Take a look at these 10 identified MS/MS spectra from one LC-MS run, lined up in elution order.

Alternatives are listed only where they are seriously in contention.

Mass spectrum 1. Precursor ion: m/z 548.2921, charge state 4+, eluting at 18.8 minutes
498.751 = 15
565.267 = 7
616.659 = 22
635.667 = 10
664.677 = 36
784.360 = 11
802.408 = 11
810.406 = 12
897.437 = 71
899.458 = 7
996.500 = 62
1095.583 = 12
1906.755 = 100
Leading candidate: VVSGPGEKPMIVVSYKNEEK
ID confidence: 90%
Alternative assignments: none found
PTMs: none | Residues whose order the peaks leave open: P5-I11, Y15-K20
Peak assignments:
  498.751 y8^2
  616.659 y16^3
  635.667 y17^3
  664.677 y18^3
  810.406 y6
  897.437 y7
  996.500 y8
  1095.583 b11

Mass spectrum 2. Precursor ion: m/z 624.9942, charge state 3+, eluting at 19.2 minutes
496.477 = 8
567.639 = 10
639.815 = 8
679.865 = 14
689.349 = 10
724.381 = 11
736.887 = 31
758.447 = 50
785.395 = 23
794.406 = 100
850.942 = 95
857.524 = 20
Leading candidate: ATLDNDEEKVGADIVKR
ID confidence: 90%
Alternative assignments: none found
PTMs: none | Species: Arabidopsis thaliana | Residues whose order the peaks leave open: A1-T2, D6-K9, G11-R17
Peak assignments:
  679.865 y12^2
  736.887 y13^2
  758.447 y7
  785.395 y14-H2O^2
  794.406 y14^2
  850.942 y15^2
  857.524 y8

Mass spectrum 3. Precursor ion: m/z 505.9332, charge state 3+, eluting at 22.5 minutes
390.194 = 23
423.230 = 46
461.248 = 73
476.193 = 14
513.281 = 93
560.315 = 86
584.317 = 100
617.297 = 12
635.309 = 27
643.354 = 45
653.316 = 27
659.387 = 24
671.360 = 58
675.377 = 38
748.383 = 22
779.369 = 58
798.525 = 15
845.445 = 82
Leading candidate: RLENASPLEIMDK
ID confidence: 90%
Alternative assignments: none found
PTMs: none | Residues whose order the peaks leave open: R1-N4, E9-K13
Peak assignments:
  423.230 y7^2
  513.281 b4
  584.317 b5
  617.297 y5-H2O
  635.309 y5
  643.354 a6
  671.360 b6
  748.383 y6
  845.445 y7

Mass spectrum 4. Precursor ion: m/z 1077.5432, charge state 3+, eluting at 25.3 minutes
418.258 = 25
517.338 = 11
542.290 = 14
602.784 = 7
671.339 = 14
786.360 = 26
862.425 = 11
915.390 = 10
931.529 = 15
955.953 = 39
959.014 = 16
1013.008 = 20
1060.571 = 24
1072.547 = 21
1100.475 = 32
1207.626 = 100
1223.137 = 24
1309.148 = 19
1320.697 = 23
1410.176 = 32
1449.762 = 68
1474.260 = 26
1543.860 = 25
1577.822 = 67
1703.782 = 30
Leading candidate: GNIKEEDGAADSKPAAVQEIFESNNVVALSK
ID confidence: 90%
Alternative assignments: none found
PTMs: none | Residues whose order the peaks leave open: G1-E5, G8-D11, S12-V17, S23-V26, A28-K31
Peak assignments:
  418.258 y4
  517.338 y5
  542.290 b5
  671.339 b6
  786.360 b7
  931.529 y9
  955.953 b19^2
  1060.571 y10
  1100.475 b11
  1207.626 y11
  1223.137 y24^2
  1320.697 y12
  1449.762 y13
  1577.822 y14

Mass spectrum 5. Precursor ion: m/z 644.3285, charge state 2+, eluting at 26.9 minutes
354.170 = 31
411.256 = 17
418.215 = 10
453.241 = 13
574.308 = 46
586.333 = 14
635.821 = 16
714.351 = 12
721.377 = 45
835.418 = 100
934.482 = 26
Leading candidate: [-17.0265]-QIEVNFYVHR
ID confidence: 90%
Alternative assignments: none found
PTMs: cyclisation to pyroglutamate on the N-terminus | Residues whose order the peaks leave open: Q1-E3, Y7-R10
Peak assignments:
  354.170 b3
  418.215 y6^2
  453.241 b4
  574.308 y4
  635.821 p-NH3^2
  714.351 b6
  721.377 y5
  835.418 y6
  934.482 y7

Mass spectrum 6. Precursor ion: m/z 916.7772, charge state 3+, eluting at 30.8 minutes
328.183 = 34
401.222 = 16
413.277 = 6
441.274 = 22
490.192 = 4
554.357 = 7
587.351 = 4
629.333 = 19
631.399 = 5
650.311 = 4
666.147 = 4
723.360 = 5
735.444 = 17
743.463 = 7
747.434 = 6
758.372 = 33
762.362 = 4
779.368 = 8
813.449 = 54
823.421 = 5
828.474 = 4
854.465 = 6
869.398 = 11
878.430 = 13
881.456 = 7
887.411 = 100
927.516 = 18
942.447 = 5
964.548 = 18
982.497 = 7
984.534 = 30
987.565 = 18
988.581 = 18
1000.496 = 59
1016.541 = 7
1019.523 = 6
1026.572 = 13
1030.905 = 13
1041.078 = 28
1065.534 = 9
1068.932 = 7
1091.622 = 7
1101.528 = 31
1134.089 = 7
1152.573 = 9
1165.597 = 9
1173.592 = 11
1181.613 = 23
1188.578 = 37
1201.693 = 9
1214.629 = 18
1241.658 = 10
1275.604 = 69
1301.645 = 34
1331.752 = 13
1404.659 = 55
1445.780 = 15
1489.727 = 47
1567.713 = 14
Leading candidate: IDVLINNAAEQYESSTIEEIDEPR
ID confidence: 99%
Alternative assignments: none found
PTMs: none | Residues whose order the peaks leave open: I1-V3, N6-Q11, I20-D21, E22-R24
Peak assignments:
  328.183 b3
  401.222 y3
  413.277 a4
  441.274 b4
  554.357 b5
  629.333 y5
  758.372 y6
  869.398 y7-H2O
  887.411 y7
  982.497 y8-H2O
  1000.496 y8
  1101.528 y9
  1181.613 b11
  1188.578 y10
  1275.604 y11
  1404.659 y12
  1567.713 y13

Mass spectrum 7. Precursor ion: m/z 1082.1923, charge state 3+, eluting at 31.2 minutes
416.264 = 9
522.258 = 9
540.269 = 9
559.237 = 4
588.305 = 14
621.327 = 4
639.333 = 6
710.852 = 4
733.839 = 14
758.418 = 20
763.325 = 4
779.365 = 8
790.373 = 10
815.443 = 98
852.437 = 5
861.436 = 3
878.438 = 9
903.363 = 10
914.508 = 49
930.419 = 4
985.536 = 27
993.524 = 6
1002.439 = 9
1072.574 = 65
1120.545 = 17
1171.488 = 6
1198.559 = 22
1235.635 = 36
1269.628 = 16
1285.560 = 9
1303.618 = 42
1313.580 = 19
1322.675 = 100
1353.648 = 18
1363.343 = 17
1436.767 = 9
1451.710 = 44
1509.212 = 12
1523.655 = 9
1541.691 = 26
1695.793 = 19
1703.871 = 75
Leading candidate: EVDPVVYNMLHEDPGNISYSAVGGLGDQIR
ID confidence: 90%
Alternative assignments: none found
PTMs: none | Residues whose order the peaks leave open: E1-V5, Y7-D13, P14-G15, N16-I17, G24-L25, G26-D27, Q28-R30
Peak assignments:
  416.264 y3
  522.258 b5-H2O
  540.269 b5
  588.305 y5
  621.327 b6-H2O
  639.333 b6
  758.418 y7
  815.443 y8
  852.437 y17^2
  914.508 y9
  985.536 y10
  1072.574 y11
  1235.635 y12
  1303.618 y24^2
  1322.675 y13
  1523.655 b13-H2O
  1541.691 b13
  1695.793 b15
  1703.871 y17

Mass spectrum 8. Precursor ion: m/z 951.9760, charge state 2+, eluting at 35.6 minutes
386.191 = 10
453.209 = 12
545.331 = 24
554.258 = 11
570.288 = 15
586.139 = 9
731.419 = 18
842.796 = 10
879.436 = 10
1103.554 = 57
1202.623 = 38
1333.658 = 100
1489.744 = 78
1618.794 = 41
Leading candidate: GAGVEGVMVDAWWGLVEK
ID confidence: 90%
Alternative assignments: none found
PTMs: none | Residues whose order the peaks leave open: G1-V4, G6-V7, D10-W13, G14-K18
Peak assignments:
  453.209 b6-H2O
  545.331 y5
  570.288 b7
  879.436 y16-NH3^2
  1103.554 y9
  1202.623 y10
  1333.658 y11
  1489.744 y13
  1618.794 y14

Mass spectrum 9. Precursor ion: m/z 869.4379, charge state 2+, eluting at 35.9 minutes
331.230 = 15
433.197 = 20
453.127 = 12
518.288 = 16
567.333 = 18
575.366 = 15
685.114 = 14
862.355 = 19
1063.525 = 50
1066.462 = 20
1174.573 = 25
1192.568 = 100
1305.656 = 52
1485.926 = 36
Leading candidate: DIGFIEEETEMILAK
ID confidence: 90%
Alternative assignments: none found
PTMs: none | Species: Arabidopsis thaliana | Residues whose order the peaks leave open: D1-F4, E7-E10, M11-I12, L13-K15
Peak assignments:
  331.230 y3
  433.197 b4
  575.366 y5
  1063.525 y9
  1174.573 y10-H2O
  1192.568 y10
  1305.656 y11

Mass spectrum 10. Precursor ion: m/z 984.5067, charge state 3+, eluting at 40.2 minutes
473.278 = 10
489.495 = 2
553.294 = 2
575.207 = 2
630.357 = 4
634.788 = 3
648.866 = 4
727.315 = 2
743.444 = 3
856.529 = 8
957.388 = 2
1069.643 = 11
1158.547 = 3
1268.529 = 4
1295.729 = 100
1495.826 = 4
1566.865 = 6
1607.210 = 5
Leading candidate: ADDC[+57.0215]IGPEVESLVASLPEGGVLLLENVR
ID confidence: 90%
Alternative assignments: none found
PTMs: carbamidomethylation on C4 | Species: Arabidopsis thaliana | Residues whose order the peaks leave open: A1-I5, G6-V9, E10-V13, S15-L16, P17-E18, G19-V21, L24-R28
Peak assignments:
  553.294 int. PEGGVL
  575.207 b5
  630.357 y5
  743.444 y6
  856.529 y7
  957.388 b9
  1069.643 y10
  1268.529 b12-H2O
  1295.729 y12
  1495.826 y14
  1566.865 y15

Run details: Sample source (organism): Arabidopsis thaliana. In vivo substrate trapping of the chloroplast chaperone CLPC1 in Arabidopsis thaliana. Rosette leaf extracts from plants expressing STREPII-tagged CLPC1 wild type or a Walker B trap mutant were affinity purified and analysed by gel-slice LC-MS/MS to find enriched interactors. Experimental condition: material: rosette leaf, StrepTactin affinity eluate. The peptides come from proteins digested with trypsin. Measurements were performed with Q Exactive as the instrument.